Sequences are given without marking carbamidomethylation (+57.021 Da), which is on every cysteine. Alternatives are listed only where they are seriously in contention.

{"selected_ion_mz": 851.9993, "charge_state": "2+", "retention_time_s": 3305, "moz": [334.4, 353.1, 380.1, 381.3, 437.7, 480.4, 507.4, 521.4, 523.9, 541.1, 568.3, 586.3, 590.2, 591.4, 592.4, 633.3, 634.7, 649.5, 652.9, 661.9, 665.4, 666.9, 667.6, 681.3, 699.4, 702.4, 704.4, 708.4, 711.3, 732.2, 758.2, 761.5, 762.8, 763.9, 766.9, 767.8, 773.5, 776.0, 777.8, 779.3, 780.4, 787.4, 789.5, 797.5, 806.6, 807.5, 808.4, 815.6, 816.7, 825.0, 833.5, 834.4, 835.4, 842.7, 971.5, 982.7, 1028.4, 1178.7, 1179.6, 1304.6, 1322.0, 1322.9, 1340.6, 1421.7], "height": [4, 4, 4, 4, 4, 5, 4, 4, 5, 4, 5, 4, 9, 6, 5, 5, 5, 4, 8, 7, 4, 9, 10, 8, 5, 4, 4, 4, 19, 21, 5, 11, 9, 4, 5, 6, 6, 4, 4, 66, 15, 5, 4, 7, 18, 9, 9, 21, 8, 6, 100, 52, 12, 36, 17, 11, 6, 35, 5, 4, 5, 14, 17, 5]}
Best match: APLVGSPVHLGPSQPLK[Label:13C(6)] - firm
Formula: C72[13C]6H129N21O21
Calculated monoisotopic mass: 1701.9873 Da
Cleavages seen: 7 of 16
Order taken from the database: A1-L3, P7-V8, H9-L10, G11-Q14, P15-K17
Assignments: {"353.1": "a4", "381.3": "b4", "507.4": "b6-H2O", "590.2": "y11(2+)", "633.3": "y12(2+)", "652.9": "y13-H2O(2+)", "711.3": "y14(2+)", "732.2": "y7", "842.7": "precursor-H2O(2+)", "971.5": "b10", "982.7": "y9", "1178.7": "y11", "1179.6": "y11 isotope", "1304.6": "y13-H2O", "1322.9": "y13", "1340.6": "b14", "1421.7": "y14"}

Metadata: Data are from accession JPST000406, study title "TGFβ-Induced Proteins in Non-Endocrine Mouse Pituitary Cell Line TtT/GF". Source organism: Mus musculus. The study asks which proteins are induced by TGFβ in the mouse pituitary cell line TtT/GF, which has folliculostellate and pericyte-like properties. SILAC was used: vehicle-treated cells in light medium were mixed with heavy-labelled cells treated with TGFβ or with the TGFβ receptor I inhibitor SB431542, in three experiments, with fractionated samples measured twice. The sample: strain: TtT/GF; material: cultured cells; silac mix: vehicle (light) and SB431542 TGFβ receptor I inhibitor (heavy); fraction: fraction 23. The sample was digested using trypsin. Measurements were performed with LTQ Orbitrap as the instrument. The fragment scans are low resolution (about ±0.5 m/z).